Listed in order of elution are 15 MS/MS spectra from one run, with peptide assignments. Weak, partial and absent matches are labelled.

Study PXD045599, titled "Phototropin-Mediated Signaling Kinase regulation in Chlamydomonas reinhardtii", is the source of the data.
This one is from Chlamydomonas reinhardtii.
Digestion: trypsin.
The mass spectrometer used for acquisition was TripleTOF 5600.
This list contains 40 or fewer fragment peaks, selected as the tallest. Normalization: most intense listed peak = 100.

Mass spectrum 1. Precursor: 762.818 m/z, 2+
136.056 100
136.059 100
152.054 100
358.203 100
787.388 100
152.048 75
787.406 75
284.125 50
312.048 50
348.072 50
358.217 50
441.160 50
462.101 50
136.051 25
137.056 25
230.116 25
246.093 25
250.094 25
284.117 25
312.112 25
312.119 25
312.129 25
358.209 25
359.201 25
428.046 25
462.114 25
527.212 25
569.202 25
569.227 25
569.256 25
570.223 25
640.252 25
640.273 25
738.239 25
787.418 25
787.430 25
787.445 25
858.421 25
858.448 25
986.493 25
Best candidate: [Acetyl]-AS[Phospho]EEQAPSSGTPGGK
Reliability: probable
Modified residues: acetylation on the N-terminus and phosphorylation on S2
Protein: RRM domain-containing protein (CHLRE_12g560300v5, A0A2K3D5I3)
Position in protein: 2-16
Annotation:
136.056 100 "unknown"
136.059 100 "unknown"
152.054 100 "unknown"
358.203 100 "unknown"
787.388 100 "y9"
152.048 75 "unknown"
787.406 75 "unknown"
284.125 50 "unknown"
312.048 50 "unknown"
348.072 50 "unknown"
358.217 50 "unknown"
441.160 50 "b4-H3PO4"
462.101 50 "unknown"
136.051 25 "unknown"
137.056 25 "unknown"
230.116 25 "unknown"
246.093 25 "unknown"
250.094 25 "unknown"
284.117 25 "unknown"
312.112 25 "unknown"
312.119 25 "b3-H3PO4"
312.129 25 "unknown"
358.209 25 "y4"
359.201 25 "unknown"
428.046 25 "unknown"
462.114 25 "unknown"
527.212 25 "unknown"
569.202 25 "unknown"
569.227 25 "b5-H3PO4"
569.256 25 "unknown"
570.223 25 "unknown"
640.252 25 "b6-H3PO4"
640.273 25 "unknown"
738.239 25 "b6"
787.418 25 "unknown"
787.430 25 "unknown"
787.445 25 "unknown"
858.421 25 "y10"
858.448 25 "unknown"
986.493 25 "y11"

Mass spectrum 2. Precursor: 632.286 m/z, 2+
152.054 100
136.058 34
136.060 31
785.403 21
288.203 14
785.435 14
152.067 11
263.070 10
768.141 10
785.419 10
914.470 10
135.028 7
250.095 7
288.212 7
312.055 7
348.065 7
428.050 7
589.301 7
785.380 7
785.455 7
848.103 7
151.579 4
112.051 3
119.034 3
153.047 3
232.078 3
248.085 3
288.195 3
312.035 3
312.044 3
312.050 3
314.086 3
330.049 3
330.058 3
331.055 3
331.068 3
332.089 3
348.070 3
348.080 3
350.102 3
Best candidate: M[Oxidation]DSEPVGEDLR
Reliability: probable
Modified residues: oxidation on M1
Protein: Uncharacterized protein (CHLRE_01g054850v5, A0A2K3E8A6)
Position in protein: 189-199
Annotation:
152.054 100 "unknown"
136.058 34 "unknown"
136.060 31 "unknown"
785.403 21 "unknown"
288.203 14 "y2"
785.435 14 "unknown"
152.067 11 "unknown"
263.070 10 "b2"
768.141 10 "unknown"
785.419 10 "y7"
914.470 10 "y8"
135.028 7 "unknown"
250.095 7 "unknown"
288.212 7 "unknown"
312.055 7 "unknown"
348.065 7 "unknown"
428.050 7 "unknown"
589.301 7 "y5"
785.380 7 "unknown"
785.455 7 "unknown"
848.103 7 "unknown"
151.579 4 "unknown"
112.051 3 "unknown"
119.034 3 "unknown"
153.047 3 "unknown"
232.078 3 "unknown"
248.085 3 "unknown"
288.195 3 "unknown"
312.035 3 "unknown"
312.044 3 "unknown"
312.050 3 "unknown"
314.086 3 "unknown"
330.049 3 "unknown"
330.058 3 "unknown"
331.055 3 "unknown"
331.068 3 "unknown"
332.089 3 "b3-H2O"
348.070 3 "unknown"
348.080 3 "unknown"
350.102 3 "b3"

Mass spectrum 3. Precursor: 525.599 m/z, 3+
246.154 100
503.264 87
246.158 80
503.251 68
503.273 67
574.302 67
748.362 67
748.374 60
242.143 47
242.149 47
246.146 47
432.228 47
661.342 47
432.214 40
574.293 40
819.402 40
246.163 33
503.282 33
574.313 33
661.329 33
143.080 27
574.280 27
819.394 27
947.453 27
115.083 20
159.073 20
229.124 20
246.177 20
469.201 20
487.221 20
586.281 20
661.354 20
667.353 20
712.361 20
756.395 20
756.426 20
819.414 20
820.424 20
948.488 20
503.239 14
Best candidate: AAVVDATGAASSAAADAR
Reliability: confident
Modified residues: none
Protein: Uncharacterized protein (CHLRE_06g263250v5, A0A2K3DMT2)
Annotation:
246.154 100 "y2"
503.264 87 "unknown"
246.158 80 "unknown"
503.251 68 "y5"
503.273 67 "unknown"
574.302 67 "unknown"
748.362 67 "y8"
748.374 60 "unknown"
242.143 47 "unknown"
242.149 47 "b3"
246.146 47 "unknown"
432.228 47 "unknown"
661.342 47 "unknown"
432.214 40 "y4"
574.293 40 "y6"
819.402 40 "unknown"
246.163 33 "unknown"
503.282 33 "unknown"
574.313 33 "unknown"
661.329 33 "y7"
143.080 27 "b2"
574.280 27 "unknown"
819.394 27 "y9"
947.453 27 "y11"
115.083 20 "unknown"
159.073 20 "unknown"
229.124 20 "unknown"
246.177 20 "unknown"
469.201 20 "unknown"
487.221 20 "unknown"
586.281 20 "unknown"
661.354 20 "unknown"
667.353 20 "b8-H2O"
712.361 20 "unknown"
756.395 20 "b9"
756.426 20 "unknown"
819.414 20 "unknown"
820.424 20 "unknown"
948.488 20 "unknown"
503.239 14 "unknown"

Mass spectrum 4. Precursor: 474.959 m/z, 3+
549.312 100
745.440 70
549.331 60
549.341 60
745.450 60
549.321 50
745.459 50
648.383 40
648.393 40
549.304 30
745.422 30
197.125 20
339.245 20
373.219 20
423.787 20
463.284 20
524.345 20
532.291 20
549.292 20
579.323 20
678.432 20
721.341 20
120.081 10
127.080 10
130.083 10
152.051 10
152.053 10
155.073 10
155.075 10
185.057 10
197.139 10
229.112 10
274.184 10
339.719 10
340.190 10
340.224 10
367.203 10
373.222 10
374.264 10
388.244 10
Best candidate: GPGKKPLPVFQVR
Reliability: probable
Modified residues: none
Protein: Uncharacterized protein (CHLRE_02g093650v5, A8I9I9)
Position in protein: 122-134
Annotation:
549.312 100 "y4"
745.440 70 "y6"
549.331 60 "unknown"
549.341 60 "unknown"
745.450 60 "unknown"
549.321 50 "unknown"
745.459 50 "unknown"
648.383 40 "y5"
648.393 40 "unknown"
549.304 30 "unknown"
745.422 30 "unknown"
197.125 20 "unknown"
339.245 20 "unknown"
373.219 20 "unknown"
423.787 20 "unknown"
463.284 20 "unknown"
524.345 20 "unknown"
532.291 20 "y4-NH3"
549.292 20 "unknown"
579.323 20 "unknown"
678.432 20 "b7"
721.341 20 "unknown"
120.081 10 "immonium F"
127.080 10 "unknown"
130.083 10 "unknown"
152.051 10 "unknown"
152.053 10 "unknown"
155.073 10 "unknown"
155.075 10 "unknown"
185.057 10 "unknown"
197.139 10 "unknown"
229.112 10 "unknown"
274.184 10 "y2"
339.719 10 "b7++"
340.190 10 "unknown"
340.224 10 "unknown"
367.203 10 "unknown"
373.222 10 "y6++"
374.264 10 "unknown"
388.244 10 "b8++"

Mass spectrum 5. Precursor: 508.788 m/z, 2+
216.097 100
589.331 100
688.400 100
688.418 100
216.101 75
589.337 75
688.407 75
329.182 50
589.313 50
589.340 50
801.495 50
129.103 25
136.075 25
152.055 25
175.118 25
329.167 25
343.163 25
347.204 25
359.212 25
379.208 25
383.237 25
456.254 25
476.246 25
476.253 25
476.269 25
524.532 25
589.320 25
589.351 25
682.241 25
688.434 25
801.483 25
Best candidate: TNIVLEATR
Reliability: confident
Modified residues: none
Protein: Allene oxide cyclase barrel-like domain-containing protein (CHLRE_01g045200v5, A8HMY6)
Position in protein: 154-162
Annotation:
216.097 100 "b2"
589.331 100 "y5"
688.400 100 "y6"
688.418 100 "unknown"
216.101 75 "unknown"
589.337 75 "unknown"
688.407 75 "unknown"
329.182 50 "b3"
589.313 50 "unknown"
589.340 50 "unknown"
801.495 50 "unknown"
129.103 25 "unknown"
136.075 25 "unknown"
152.055 25 "unknown"
175.118 25 "y1"
329.167 25 "unknown"
343.163 25 "unknown"
347.204 25 "y3"
359.212 25 "unknown"
379.208 25 "unknown"
383.237 25 "unknown"
456.254 25 "unknown"
476.246 25 "y4"
476.253 25 "unknown"
476.269 25 "unknown"
524.532 25 "unknown"
589.320 25 "unknown"
589.351 25 "unknown"
682.241 25 "unknown"
688.434 25 "unknown"
801.483 25 "y7"

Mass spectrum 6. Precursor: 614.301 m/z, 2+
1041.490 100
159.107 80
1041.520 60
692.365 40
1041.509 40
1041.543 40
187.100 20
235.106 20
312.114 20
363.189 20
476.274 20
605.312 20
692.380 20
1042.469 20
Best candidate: SVSDFSELTDK
Reliability: probable
Modified residues: none
Protein: Large ribosomal subunit protein uL2c (rpl2, Q8HTL2)
Position in protein: 17-27
Annotation:
1041.490 100 "y9"
159.107 80 "unknown"
1041.520 60 "unknown"
692.365 40 "unknown"
1041.509 40 "unknown"
1041.543 40 "unknown"
187.100 20 "unknown"
235.106 20 "unknown"
312.114 20 "unknown"
363.189 20 "y3"
476.274 20 "y4"
605.312 20 "y5"
692.380 20 "unknown"
1042.469 20 "unknown"

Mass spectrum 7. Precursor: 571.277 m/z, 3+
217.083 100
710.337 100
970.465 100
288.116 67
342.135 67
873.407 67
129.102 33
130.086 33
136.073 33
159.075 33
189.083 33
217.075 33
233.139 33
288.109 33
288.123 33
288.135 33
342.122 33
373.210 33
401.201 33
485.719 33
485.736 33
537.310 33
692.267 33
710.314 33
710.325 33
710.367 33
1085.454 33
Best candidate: SEAIPEDPYEDGVYK
Reliability: probable
Modified residues: none
Protein: Protein disulfide-isomerase (PDI, O48949)
Position in protein: 383-397
Annotation:
217.083 100 "b2"
710.337 100 "y6"
970.465 100 "y8"
288.116 67 "b3"
342.135 67 "unknown"
873.407 67 "y7"
129.102 33 "y1-H2O"
130.086 33 "y1-NH3"
136.073 33 "immonium Y"
159.075 33 "unknown"
189.083 33 "unknown"
217.075 33 "unknown"
233.139 33 "unknown"
288.109 33 "unknown"
288.123 33 "unknown"
288.135 33 "unknown"
342.122 33 "unknown"
373.210 33 "a4"
401.201 33 "b4"
485.719 33 "unknown"
485.736 33 "y8++"
537.310 33 "unknown"
692.267 33 "unknown"
710.314 33 "unknown"
710.325 33 "unknown"
710.367 33 "unknown"
1085.454 33 "unknown"

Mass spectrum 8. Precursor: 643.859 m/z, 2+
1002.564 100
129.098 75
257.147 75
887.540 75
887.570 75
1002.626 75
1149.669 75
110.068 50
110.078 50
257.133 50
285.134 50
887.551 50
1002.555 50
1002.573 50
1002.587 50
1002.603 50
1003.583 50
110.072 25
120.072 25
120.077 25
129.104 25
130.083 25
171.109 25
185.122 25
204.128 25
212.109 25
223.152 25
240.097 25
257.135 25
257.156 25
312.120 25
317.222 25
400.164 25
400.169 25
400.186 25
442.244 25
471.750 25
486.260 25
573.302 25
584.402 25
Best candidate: HFDFRPGLIGK
Reliability: probable
Modified residues: none
Annotation:
1002.564 100 "unknown"
129.098 75 "unknown"
257.147 75 "unknown"
887.540 75 "unknown"
887.570 75 "unknown"
1002.626 75 "unknown"
1149.669 75 "y10"
110.068 50 "unknown"
110.078 50 "unknown"
257.133 50 "unknown"
285.134 50 "b2"
887.551 50 "y8"
1002.555 50 "unknown"
1002.573 50 "y9"
1002.587 50 "unknown"
1002.603 50 "unknown"
1003.583 50 "unknown"
110.072 25 "immonium H"
120.072 25 "unknown"
120.077 25 "unknown"
129.104 25 "y1-H2O"
130.083 25 "unknown"
171.109 25 "unknown"
185.122 25 "unknown"
204.128 25 "unknown"
212.109 25 "unknown"
223.152 25 "unknown"
240.097 25 "unknown"
257.135 25 "a2"
257.156 25 "unknown"
312.120 25 "unknown"
317.222 25 "y3"
400.164 25 "b3"
400.169 25 "unknown"
400.186 25 "unknown"
442.244 25 "unknown"
471.750 25 "unknown"
486.260 25 "unknown"
573.302 25 "unknown"
584.402 25 "unknown"

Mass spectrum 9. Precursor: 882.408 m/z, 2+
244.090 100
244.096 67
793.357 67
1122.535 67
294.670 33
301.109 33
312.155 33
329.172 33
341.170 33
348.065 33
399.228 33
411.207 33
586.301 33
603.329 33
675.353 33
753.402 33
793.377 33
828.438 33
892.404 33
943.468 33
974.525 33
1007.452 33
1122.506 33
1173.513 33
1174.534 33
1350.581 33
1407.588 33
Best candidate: GDALGLDDDVNDEM[Oxidation]IR
Reliability: probable
Modified residues: oxidation on M14
Protein: Bifunctional lysine-specific demethylase and histidyl-hydroxylase (CHLRE_07g356600v5, A0A2K3DLP9)
Position in protein: 124-139
Annotation:
244.090 100 "b3"
244.096 67 "unknown"
793.357 67 "y6"
1122.535 67 "unknown"
294.670 33 "unknown"
301.109 33 "unknown"
312.155 33 "unknown"
329.172 33 "unknown"
341.170 33 "unknown"
348.065 33 "unknown"
399.228 33 "unknown"
411.207 33 "unknown"
586.301 33 "unknown"
603.329 33 "unknown"
675.353 33 "unknown"
753.402 33 "unknown"
793.377 33 "unknown"
828.438 33 "unknown"
892.404 33 "y7"
943.468 33 "unknown"
974.525 33 "unknown"
1007.452 33 "y8"
1122.506 33 "unknown"
1173.513 33 "unknown"
1174.534 33 "unknown"
1350.581 33 "y11"
1407.588 33 "y12"

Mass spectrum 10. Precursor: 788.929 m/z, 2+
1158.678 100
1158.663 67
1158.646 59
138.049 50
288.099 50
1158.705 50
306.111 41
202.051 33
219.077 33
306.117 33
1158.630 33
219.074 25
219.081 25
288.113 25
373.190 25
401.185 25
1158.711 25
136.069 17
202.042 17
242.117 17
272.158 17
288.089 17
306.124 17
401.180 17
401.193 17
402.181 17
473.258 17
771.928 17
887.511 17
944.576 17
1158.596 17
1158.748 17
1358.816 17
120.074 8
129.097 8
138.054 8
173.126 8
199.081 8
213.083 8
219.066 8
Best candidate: AM[Oxidation]SLPTGLAFVAASPK
Reliability: possible
Annotation:
1158.678 100 "unknown"
1158.663 67 "unknown"
1158.646 59 "y12"
138.049 50 "unknown"
288.099 50 "b3-H2O"
1158.705 50 "unknown"
306.111 41 "b3"
202.051 33 "unknown"
219.077 33 "unknown"
306.117 33 "unknown"
1158.630 33 "unknown"
219.074 25 "unknown"
219.081 25 "b2"
288.113 25 "unknown"
373.190 25 "unknown"
401.185 25 "b4-H2O"
1158.711 25 "unknown"
136.069 17 "unknown"
202.042 17 "unknown"
242.117 17 "unknown"
272.158 17 "unknown"
288.089 17 "unknown"
306.124 17 "unknown"
401.180 17 "unknown"
401.193 17 "unknown"
402.181 17 "unknown"
473.258 17 "unknown"
771.928 17 "unknown"
887.511 17 "unknown"
944.576 17 "unknown"
1158.596 17 "unknown"
1158.748 17 "unknown"
1358.816 17 "unknown"
120.074 8 "unknown"
129.097 8 "unknown"
138.054 8 "unknown"
173.126 8 "unknown"
199.081 8 "unknown"
213.083 8 "unknown"
219.066 8 "unknown"

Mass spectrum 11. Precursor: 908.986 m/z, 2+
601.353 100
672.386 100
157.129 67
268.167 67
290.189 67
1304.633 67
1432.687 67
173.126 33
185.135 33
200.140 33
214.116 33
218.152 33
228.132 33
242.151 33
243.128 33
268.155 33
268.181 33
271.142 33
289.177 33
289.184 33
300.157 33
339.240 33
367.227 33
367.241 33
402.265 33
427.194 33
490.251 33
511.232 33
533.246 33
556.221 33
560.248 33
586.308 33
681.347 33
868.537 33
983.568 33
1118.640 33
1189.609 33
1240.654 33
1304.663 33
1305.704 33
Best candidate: IATVQDAADM[Oxidation]IAAQIAAK
Reliability: probable
Modified residues: oxidation on M10
Protein: Acyl carrier protein (CHLRE_13g577100v5, Q6UKY5)
Position in protein: 98-115
Annotation:
601.353 100 "y6"
672.386 100 "y7"
157.129 67 "a2"
268.167 67 "b3-H2O"
290.189 67 "unknown"
1304.633 67 "unknown"
1432.687 67 "y14"
173.126 33 "unknown"
185.135 33 "unknown"
200.140 33 "unknown"
214.116 33 "unknown"
218.152 33 "y2"
228.132 33 "unknown"
242.151 33 "unknown"
243.128 33 "unknown"
268.155 33 "unknown"
268.181 33 "unknown"
271.142 33 "unknown"
289.177 33 "unknown"
289.184 33 "y3"
300.157 33 "unknown"
339.240 33 "unknown"
367.227 33 "b4-H2O"
367.241 33 "unknown"
402.265 33 "y4"
427.194 33 "unknown"
490.251 33 "unknown"
511.232 33 "unknown"
533.246 33 "unknown"
556.221 33 "unknown"
560.248 33 "unknown"
586.308 33 "y12-H2O++"
681.347 33 "b7-H2O"
868.537 33 "unknown"
983.568 33 "unknown"
1118.640 33 "unknown"
1189.609 33 "y12"
1240.654 33 "unknown"
1304.663 33 "y13"
1305.704 33 "unknown"

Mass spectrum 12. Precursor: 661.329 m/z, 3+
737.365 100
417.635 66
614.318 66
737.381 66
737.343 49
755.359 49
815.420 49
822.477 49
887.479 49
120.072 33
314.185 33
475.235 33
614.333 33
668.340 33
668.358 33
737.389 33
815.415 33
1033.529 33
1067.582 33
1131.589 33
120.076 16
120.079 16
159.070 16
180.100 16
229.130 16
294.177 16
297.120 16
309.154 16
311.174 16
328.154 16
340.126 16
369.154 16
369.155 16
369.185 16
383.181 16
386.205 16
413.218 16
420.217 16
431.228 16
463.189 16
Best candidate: APGTGNGISPPFAFNLM[Oxidation]FK
Reliability: probable
Modified residues: oxidation on M17
Protein: Glycine--tRNA ligase (CHLRE_05g233800v5, A0A2K3DRT1)
Position in protein: 223-241
Annotation:
737.365 100 "b9-H2O"
417.635 66 "unknown"
614.318 66 "y10++"
737.381 66 "unknown"
737.343 49 "unknown"
755.359 49 "b9"
815.420 49 "unknown"
822.477 49 "unknown"
887.479 49 "unknown"
120.072 33 "unknown"
314.185 33 "unknown"
475.235 33 "unknown"
614.333 33 "unknown"
668.340 33 "b8"
668.358 33 "unknown"
737.389 33 "unknown"
815.415 33 "y6"
1033.529 33 "y8"
1067.582 33 "unknown"
1131.589 33 "unknown"
120.076 16 "unknown"
120.079 16 "immonium F"
159.070 16 "unknown"
180.100 16 "unknown"
229.130 16 "unknown"
294.177 16 "y2"
297.120 16 "unknown"
309.154 16 "b4-H2O"
311.174 16 "unknown"
328.154 16 "unknown"
340.126 16 "unknown"
369.154 16 "unknown"
369.155 16 "unknown"
369.185 16 "unknown"
383.181 16 "unknown"
386.205 16 "unknown"
413.218 16 "internal PPFA"
420.217 16 "unknown"
431.228 16 "unknown"
463.189 16 "unknown"

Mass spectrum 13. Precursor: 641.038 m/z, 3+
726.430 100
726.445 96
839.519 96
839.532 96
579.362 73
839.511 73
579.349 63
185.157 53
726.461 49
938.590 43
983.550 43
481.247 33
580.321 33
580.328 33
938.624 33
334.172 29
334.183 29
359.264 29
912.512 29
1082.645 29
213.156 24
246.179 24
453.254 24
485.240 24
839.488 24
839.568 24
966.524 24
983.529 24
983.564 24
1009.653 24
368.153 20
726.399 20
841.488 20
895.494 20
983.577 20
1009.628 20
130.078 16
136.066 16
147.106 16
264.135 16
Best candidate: VITNPTTNAAVIFGYLVK
Reliability: probable
Modified residues: none
Protein: Photosystem II CP43 reaction center protein (psbC, P10898)
Position in protein: 186-203
Annotation:
726.430 100 "y6"
726.445 96 "unknown"
839.519 96 "unknown"
839.532 96 "unknown"
579.362 73 "unknown"
839.511 73 "y7"
579.349 63 "y5"
185.157 53 "unknown"
726.461 49 "unknown"
938.590 43 "unknown"
983.550 43 "unknown"
481.247 33 "internal IFGY"
580.321 33 "unknown"
580.328 33 "unknown"
938.624 33 "unknown"
334.172 29 "unknown"
334.183 29 "unknown"
359.264 29 "y3"
912.512 29 "unknown"
1082.645 29 "unknown"
213.156 24 "b2"
246.179 24 "y2"
453.254 24 "unknown"
485.240 24 "internal PTTNA"
839.488 24 "unknown"
839.568 24 "unknown"
966.524 24 "unknown"
983.529 24 "b10"
983.564 24 "unknown"
1009.653 24 "unknown"
368.153 20 "unknown"
726.399 20 "unknown"
841.488 20 "unknown"
895.494 20 "unknown"
983.577 20 "unknown"
1009.628 20 "y9"
130.078 16 "unknown"
136.066 16 "unknown"
147.106 16 "unknown"
264.135 16 "unknown"

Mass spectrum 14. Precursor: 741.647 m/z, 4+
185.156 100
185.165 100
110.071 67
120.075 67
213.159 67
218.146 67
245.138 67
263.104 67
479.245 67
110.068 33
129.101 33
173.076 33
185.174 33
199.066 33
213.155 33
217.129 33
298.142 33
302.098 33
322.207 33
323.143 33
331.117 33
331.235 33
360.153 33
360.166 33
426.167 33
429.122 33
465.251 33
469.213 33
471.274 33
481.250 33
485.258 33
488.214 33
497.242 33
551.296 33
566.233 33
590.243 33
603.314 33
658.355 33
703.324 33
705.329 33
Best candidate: VINTDDKPFDFTAALHTYIEVLEIAK
Reliability: possible
Annotation:
185.156 100 "unknown"
185.165 100 "a2"
110.071 67 "immonium H"
120.075 67 "unknown"
213.159 67 "b2"
218.146 67 "y2"
245.138 67 "unknown"
263.104 67 "unknown"
479.245 67 "unknown"
110.068 33 "unknown"
129.101 33 "y1-H2O"
173.076 33 "unknown"
185.174 33 "unknown"
199.066 33 "unknown"
213.155 33 "unknown"
217.129 33 "unknown"
298.142 33 "unknown"
302.098 33 "unknown"
322.207 33 "unknown"
323.143 33 "unknown"
331.117 33 "unknown"
331.235 33 "y3"
360.153 33 "internal PFD"
360.166 33 "unknown"
426.167 33 "unknown"
429.122 33 "unknown"
465.251 33 "unknown"
469.213 33 "unknown"
471.274 33 "unknown"
481.250 33 "unknown"
485.258 33 "unknown"
488.214 33 "unknown"
497.242 33 "unknown"
551.296 33 "unknown"
566.233 33 "unknown"
590.243 33 "unknown"
603.314 33 "unknown"
658.355 33 "y11++"
703.324 33 "unknown"
705.329 33 "unknown"

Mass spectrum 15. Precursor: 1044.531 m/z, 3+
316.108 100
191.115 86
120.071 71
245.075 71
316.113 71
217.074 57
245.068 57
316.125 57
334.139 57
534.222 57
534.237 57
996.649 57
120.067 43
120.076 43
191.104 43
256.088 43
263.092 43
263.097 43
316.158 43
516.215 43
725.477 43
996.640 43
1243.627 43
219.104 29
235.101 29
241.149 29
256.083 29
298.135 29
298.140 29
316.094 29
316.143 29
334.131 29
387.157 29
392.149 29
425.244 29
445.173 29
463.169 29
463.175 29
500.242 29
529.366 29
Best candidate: AFDEAISDLDSLGEDSYKDSALIM[Oxidation]QLLR
Reliability: possible
Annotation:
316.108 100 "unknown"
191.115 86 "a2"
120.071 71 "unknown"
245.075 71 "unknown"
316.113 71 "internal DEA"
217.074 57 "unknown"
245.068 57 "unknown"
316.125 57 "b3-H2O"
334.139 57 "b3"
534.222 57 "b5"
534.237 57 "unknown"
996.649 57 "unknown"
120.067 43 "unknown"
120.076 43 "unknown"
191.104 43 "unknown"
256.088 43 "unknown"
263.092 43 "unknown"
263.097 43 "unknown"
316.158 43 "unknown"
516.215 43 "b5-H2O"
725.477 43 "unknown"
996.640 43 "unknown"
1243.627 43 "unknown"
219.104 29 "unknown"
235.101 29 "unknown"
241.149 29 "unknown"
256.083 29 "unknown"
298.135 29 "unknown"
298.140 29 "unknown"
316.094 29 "unknown"
316.143 29 "unknown"
334.131 29 "unknown"
387.157 29 "unknown"
392.149 29 "unknown"
425.244 29 "unknown"
445.173 29 "b4-H2O"
463.169 29 "unknown"
463.175 29 "b4"
500.242 29 "unknown"
529.366 29 "unknown"